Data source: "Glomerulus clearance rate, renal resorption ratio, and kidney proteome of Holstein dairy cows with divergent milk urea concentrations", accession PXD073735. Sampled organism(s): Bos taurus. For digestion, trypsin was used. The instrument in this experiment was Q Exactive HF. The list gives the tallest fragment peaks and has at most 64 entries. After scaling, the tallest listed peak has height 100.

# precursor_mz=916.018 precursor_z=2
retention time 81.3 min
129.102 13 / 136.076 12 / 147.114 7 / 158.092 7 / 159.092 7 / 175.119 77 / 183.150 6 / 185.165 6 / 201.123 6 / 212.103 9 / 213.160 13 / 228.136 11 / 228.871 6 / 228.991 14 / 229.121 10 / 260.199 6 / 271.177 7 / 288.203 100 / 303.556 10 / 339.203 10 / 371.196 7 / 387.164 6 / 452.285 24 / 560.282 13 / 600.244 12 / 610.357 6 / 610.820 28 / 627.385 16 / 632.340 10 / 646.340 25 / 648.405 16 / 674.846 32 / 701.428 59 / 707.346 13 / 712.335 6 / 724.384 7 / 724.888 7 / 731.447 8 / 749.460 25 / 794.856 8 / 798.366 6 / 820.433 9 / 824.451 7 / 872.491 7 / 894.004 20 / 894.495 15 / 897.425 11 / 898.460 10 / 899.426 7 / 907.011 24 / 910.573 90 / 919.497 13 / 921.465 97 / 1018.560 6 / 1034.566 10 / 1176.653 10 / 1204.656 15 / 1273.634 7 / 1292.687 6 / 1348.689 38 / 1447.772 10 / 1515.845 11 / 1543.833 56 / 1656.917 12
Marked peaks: no ion series assigned
Peptide: unidentified